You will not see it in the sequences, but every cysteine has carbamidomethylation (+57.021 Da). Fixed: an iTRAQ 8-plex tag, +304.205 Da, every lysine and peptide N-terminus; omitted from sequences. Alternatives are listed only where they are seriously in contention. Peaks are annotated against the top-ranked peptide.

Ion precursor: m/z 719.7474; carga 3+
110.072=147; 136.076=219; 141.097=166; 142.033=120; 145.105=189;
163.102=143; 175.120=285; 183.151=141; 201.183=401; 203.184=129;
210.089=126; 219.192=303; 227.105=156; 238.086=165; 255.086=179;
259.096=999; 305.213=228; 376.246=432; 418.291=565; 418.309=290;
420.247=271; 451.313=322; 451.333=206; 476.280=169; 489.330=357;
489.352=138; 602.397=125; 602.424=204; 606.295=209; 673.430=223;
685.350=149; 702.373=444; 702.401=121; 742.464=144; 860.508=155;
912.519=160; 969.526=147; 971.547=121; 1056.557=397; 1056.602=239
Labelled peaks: 175.12 y1, 476.28 y4, 702.37 y6, 912.52 y8, 969.53 y9, 1056.56 y10, 376.25 b1, 489.33 b2, 602.42 b3, 860.51 b6, 685.35 y6-NH3, 971.55 b7-NH3, 305.21 cleaved tag
Putative IDs:
1. ALLSGNQISGPIPESLTR | high, 99%
Mods: only the fixed ones; Monoisotopic mass: 2156.2108 Da; Precursor mass error: +4.4 ppm; Share of listed intensity explained: 34%; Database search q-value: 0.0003; Measured neutral mass: 2156.220 Da

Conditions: Sample from Arachis hypogaea. Sample details: run type: fraction series; material: shell; extract: high-pH reversed-phase peptide fraction; itraq channels: mixed treatment conditions. Enzyme used for proteolysis: trypsin. Instrument of acquisition: TripleTOF 5600.